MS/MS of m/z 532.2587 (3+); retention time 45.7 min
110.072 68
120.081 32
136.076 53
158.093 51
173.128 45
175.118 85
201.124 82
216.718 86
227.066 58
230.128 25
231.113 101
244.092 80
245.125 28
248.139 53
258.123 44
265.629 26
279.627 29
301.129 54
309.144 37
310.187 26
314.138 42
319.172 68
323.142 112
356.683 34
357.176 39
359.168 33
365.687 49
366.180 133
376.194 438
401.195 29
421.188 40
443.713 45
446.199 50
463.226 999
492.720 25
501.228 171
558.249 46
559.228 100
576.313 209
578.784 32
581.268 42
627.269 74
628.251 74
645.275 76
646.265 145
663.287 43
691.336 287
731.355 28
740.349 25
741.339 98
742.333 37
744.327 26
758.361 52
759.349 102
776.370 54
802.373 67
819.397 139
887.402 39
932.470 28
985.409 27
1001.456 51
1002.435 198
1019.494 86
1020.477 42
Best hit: QFYHSIQDLSGGSR (confidence 99%)
Formula: C69H103N21O23
Error: +0.4 ppm
Matched intensity: 79%
Bond coverage: 9 of 13
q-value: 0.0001
Identified fragments:
| m/z | ion |
|---|---|
| 110.072 | Imm-H |
| 120.081 | Imm-F |
| 136.076 | Imm-Y |
| 158.093 | y1-NH3 |
| 173.128 | int SI-CO |
| 175.118 | y1 |
| 201.124 | int SI |
| 244.092 | int QD |
| 245.125 | y2-NH3 |
| 248.139 | a2 |
| 258.123 | b2-H2O |
| 279.627 | b4-H2O++ |
| 301.129 | int YH |
| 319.172 | y3 |
| 323.142 | b5-H2O++ |
| 357.176 | int IQD |
| 359.168 | y4-NH3 |
| 376.194 | y4 |
| 401.195 | y8-H2O++ |
| 421.188 | b3-H2O |
| 443.713 | b7-H2O++ |
| 446.199 | y5-NH3 |
| 463.226 | y5 |
| 501.228 | b8-H2O++ |
| 558.249 | b4-H2O |
| 559.228 | b4-NH3 |
| 576.313 | y6 |
| 578.784 | y11++ |
| 645.275 | b5-H2O |
| 646.265 | b5-NH3 |
| 663.287 | b5 |
| 691.336 | y7 |
| 758.361 | b6-H2O |
| 759.349 | b6-NH3 |
| 776.370 | b6 |
| 802.373 | y8-NH3 |
| 819.397 | y8 |
| 887.402 | b7-NH3 |
| 932.470 | y9 |
| 1001.456 | b8-H2O |
| 1002.435 | b8-NH3 |

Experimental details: Sample: Mus musculus. Recorded for this sample: strain: NRAS-mutated mouse melanoma cells; material: cultured melanoma cells; medium: HAM F-12 with 10% fetal bovine serum; extract: anti-ARAF immunoprecipitation, on-bead tryptic digest. The sample was digested using trypsin. These are HCD spectra acquired on Q Exactive HF-X.